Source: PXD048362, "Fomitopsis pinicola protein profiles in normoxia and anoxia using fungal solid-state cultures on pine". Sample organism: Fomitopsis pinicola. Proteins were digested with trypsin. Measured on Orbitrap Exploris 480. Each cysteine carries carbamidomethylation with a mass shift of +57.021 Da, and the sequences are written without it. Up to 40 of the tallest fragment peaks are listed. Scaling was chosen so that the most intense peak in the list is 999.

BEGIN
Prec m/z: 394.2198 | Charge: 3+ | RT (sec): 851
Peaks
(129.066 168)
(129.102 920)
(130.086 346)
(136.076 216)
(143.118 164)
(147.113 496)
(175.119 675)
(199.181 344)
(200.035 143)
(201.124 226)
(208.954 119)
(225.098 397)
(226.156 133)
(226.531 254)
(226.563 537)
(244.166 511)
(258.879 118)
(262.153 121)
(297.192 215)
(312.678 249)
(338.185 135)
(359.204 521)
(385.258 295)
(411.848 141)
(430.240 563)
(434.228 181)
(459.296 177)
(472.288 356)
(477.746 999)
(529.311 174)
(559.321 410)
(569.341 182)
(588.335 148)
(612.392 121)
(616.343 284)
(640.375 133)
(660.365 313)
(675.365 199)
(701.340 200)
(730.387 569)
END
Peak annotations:
175.119 → y1
199.181 → a2
262.153 → y2
338.185 → internal-LSH
359.204 → y3
430.240 → y4
434.228 → y8++
477.746 → y9++
529.311 → y5
616.343 → y6
730.387 → y7
Proposed peptide: ILSHNSVAPSR
Estimated probability: 0.99
Modified residues: none | Calculated monoisotopic mass: 1179.6360 Da | Precursor mass error: +1.3 ppm | Share of listed intensity explained: 37% | Protein match: Enhancer of mRNA-decapping protein 4 WD40 repeat region domain-containing protein (FOMPIDRAFT_1026825, S8ESN7) | Observed mass: 1179.638 Da